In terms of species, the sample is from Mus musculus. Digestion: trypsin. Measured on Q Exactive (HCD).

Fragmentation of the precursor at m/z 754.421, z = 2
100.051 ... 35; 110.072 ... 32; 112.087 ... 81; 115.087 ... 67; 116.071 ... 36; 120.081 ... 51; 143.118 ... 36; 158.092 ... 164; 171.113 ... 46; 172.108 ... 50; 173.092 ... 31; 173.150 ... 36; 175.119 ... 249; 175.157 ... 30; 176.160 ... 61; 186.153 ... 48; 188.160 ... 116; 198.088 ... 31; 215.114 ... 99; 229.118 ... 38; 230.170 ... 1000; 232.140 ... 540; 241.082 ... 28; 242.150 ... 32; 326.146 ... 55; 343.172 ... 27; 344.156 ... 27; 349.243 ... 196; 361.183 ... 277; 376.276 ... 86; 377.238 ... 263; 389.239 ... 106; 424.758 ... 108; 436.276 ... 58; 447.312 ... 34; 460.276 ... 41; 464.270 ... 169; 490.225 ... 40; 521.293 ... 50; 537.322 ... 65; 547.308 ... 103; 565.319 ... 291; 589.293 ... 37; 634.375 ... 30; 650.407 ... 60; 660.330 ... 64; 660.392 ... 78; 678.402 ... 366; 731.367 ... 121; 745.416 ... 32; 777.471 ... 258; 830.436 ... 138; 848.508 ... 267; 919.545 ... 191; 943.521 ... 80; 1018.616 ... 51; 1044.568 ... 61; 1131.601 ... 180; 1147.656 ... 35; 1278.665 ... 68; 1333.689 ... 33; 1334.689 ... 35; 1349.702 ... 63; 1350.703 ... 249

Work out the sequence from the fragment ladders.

With a charge of 2+, the precursor at m/z 754.421 amounts to 1506.827 Da as a neutral molecule.

For the y series, read from the C-terminus and start from water plus a proton (19.018):
y1 175.119: +156.101 = R
y2 232.140: +57.021 = G
y3 361.183: +129.043 = E
y4 490.225: +129.042 = E
y5 589.293: +99.068 = V
y6 660.330: +71.037 = A
y7 731.367: +71.037 = A
y8 830.436: +99.069 = V
y9 943.521: +113.085 = L/I
y10 1044.568: +101.047 = T
y11 1131.601: +87.033 = S
The gap from the last y ion to the whole peptide (MH+) is 376.23, which corresponds to F with the terminal +229.16

b series, read from the N-terminus, beginning at a proton (1.007):
b1 377.238: +376.231 = F with the terminal +229.16
b2 464.270: +87.032 = S
b3 565.319: +101.049 = T
b4 678.402: +113.083 = L/I
b5 777.471: +99.069 = V
b6 848.508: +71.037 = A
b7 919.545: +71.037 = A
b8 1018.616: +99.071 = V
b9 1147.656: +129.040 = E
What is left from the last b ion to MH+ less water: 342.17 = perhaps R + W (order unknown)

The assignment is [+229.1629]-FSTIVAAVEEGR, and calculation gives its mass as 1506.824 Da. Telling L from I takes more than these masses.

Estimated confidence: firm
Fragment ions: {"175.119": "y1", "232.140": "y2", "361.183": "y3", "490.225": "y4", "589.293": "y5", "660.330": "y6", "731.367": "y7", "830.436": "y8", "943.521": "y9", "1044.568": "y10", "1131.601": "y11", "377.238": "b1", "464.270": "b2", "565.319": "b3", "678.402": "b4", "777.471": "b5", "848.508": "b6", "919.545": "b7", "1018.616": "b8", "1147.656": "b9", "158.092": "y1-NH3", "215.114": "y2-NH3", "343.172": "y3-H2O", "344.156": "y3-NH3", "547.308": "b3-H2O", "660.392": "b4-H2O", "349.243": "a1", "436.276": "a2", "537.322": "a3", "650.407": "a4", "745.416": "precursor-H2O^2", "143.118": "int. VA-CO", "171.113": "int. VA", "229.118": "int. VE", "242.150": "int. VAA", "112.087": "Imm-R-NH3", "120.081": "Imm-F", "230.170": "tag ion"}